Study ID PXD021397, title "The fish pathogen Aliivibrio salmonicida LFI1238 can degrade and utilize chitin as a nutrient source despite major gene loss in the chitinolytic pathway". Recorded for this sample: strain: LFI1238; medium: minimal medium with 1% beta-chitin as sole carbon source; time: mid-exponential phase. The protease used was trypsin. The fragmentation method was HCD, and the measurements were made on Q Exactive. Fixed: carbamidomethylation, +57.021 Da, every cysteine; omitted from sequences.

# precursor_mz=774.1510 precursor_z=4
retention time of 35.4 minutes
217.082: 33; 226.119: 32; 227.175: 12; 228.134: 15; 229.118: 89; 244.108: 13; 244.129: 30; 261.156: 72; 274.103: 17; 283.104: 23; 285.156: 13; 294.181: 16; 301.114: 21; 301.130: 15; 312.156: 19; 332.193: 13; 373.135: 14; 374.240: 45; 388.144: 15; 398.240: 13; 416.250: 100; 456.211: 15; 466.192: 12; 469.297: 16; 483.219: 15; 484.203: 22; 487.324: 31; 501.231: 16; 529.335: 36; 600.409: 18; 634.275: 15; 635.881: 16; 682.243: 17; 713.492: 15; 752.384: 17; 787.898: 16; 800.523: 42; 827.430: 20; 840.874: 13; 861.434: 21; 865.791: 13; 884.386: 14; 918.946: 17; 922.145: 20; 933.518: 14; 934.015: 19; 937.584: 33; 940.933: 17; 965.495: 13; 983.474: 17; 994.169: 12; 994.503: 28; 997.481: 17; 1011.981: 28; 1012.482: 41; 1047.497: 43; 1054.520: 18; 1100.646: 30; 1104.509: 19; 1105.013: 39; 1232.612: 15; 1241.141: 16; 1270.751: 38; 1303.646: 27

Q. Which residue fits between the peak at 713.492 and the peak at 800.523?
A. Gap: 87.031 | Match: serine (S) | Residue mass: 87.032

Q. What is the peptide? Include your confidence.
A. ISEGNLSQDFHHSSNAVGIYHSLIILNK, probability 0.99

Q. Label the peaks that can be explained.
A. y2 = 261.156, y3 = 374.240, y4 = 487.324, y5 = 600.409, y6 = 713.492, y7 = 800.523, y8 = 937.584, y8++ = 469.297, y9 = 1100.646, y11 = 1270.751, y11++ = 635.881, y17++ = 933.518, y22+++ = 827.430, y25+++ = 922.145, y27+++ = 994.169, b5 = 501.231, b18++ = 940.933, b19++ = 997.481, y2-NH3 = 244.129, b3-H2O = 312.156, b5-H2O = 483.219, b5-NH3 = 484.203, int AVG = 228.134, int SEG = 274.103, int EGN-H2O = 283.104, int GNL = 285.156, int EGN = 301.114, int SEGN = 388.144, y17++ 13C = 934.015, y27+++ 13C = 994.503

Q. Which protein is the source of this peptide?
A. Methyl-accepting chemotaxis protein (VSAL_I1636, B6EMD7), residues 236 to 263.

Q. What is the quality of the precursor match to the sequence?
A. The deviation from the calculated m/z of 774.1493 is +2.2 ppm.